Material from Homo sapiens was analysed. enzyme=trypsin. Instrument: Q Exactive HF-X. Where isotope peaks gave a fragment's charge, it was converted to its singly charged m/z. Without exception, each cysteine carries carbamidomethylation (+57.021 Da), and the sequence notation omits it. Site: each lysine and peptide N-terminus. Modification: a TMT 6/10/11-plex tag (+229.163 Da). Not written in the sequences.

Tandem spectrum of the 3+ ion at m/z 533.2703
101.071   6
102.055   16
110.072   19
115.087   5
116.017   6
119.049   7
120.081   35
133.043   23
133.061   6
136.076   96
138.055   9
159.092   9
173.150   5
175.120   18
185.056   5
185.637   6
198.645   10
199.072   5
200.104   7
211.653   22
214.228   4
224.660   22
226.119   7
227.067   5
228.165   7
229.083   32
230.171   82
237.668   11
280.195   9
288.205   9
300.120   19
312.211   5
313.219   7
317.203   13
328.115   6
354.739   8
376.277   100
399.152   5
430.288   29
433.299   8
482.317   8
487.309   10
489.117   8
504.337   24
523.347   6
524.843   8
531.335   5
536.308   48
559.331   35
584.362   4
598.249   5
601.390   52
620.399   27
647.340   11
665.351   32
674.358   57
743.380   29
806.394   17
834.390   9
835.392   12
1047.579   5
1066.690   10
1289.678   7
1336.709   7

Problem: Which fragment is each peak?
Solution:
  376.28 y1
  536.31 y2
  665.35 y3
  317.20 b1
  430.29 b2
  559.33 b3
  674.36 b4
  834.39 b5
  647.34 y3-H2O
  531.34 a3
  806.39 a5
  102.06 immonium E
  133.04 immonium C(cam)
  230.17 whole tag

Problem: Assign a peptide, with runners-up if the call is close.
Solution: SLEDCVECK, 0.99

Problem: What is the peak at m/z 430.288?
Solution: You are looking at b2 at m/z 430.288, which corresponds to the first 2 residues (SL), charge 1+.

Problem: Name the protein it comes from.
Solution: Rho GTPase-activating protein 35 (ARHGAP35, Q9NRY4), residues 82 to 90.

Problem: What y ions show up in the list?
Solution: y1, y2 and y3.